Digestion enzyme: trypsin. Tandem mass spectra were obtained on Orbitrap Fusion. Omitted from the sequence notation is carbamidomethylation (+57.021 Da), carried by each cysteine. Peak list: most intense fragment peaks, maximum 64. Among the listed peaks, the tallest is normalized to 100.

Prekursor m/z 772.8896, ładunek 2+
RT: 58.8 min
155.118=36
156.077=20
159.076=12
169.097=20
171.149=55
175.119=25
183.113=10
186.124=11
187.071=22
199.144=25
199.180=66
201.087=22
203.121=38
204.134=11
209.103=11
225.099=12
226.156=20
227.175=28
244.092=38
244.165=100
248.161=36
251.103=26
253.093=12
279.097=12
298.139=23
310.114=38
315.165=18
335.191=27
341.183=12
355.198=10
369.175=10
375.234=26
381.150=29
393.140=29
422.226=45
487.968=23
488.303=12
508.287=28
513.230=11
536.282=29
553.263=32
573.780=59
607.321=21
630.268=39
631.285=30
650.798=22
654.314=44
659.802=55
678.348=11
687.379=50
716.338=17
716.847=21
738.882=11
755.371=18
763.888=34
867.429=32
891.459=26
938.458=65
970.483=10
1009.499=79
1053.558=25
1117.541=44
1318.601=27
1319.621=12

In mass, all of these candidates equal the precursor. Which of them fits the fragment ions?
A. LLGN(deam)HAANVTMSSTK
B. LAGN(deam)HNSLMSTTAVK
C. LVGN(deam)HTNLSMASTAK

A

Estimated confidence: 98%
Ions assigned:
| m/z | ion |
|---|---|
| 248.161 | y2 |
| 335.191 | y3 |
| 422.226 | y4 |
| 553.263 | y5 |
| 654.314 | y6 |
| 867.429 | y8 |
| 938.458 | y9 |
| 1009.499 | y10 |
| 573.780 | y11^2+ |
| 631.285 | y12^2+ |
| 1318.601 | y13 |
| 659.802 | y13^2+ |
| 716.338 | y14^2+ |
| 227.175 | b2 |
| 536.282 | b5 |
| 607.321 | b6 |
| 678.348 | b7 |
| 891.459 | b9 |
| 650.798 | y13-H2O^2+ |
| 199.180 | a2 |
| 508.287 | a5 |
| 763.888 | prec-H2O^2+ |
| 209.103 | int HA |
| 225.099 | int N(deam)H-CO |
| 253.093 | int N(deam)H |
| 310.114 | int GN(deam)H |
| 315.165 | int NVT |
| 381.150 | int GN(deam)HA |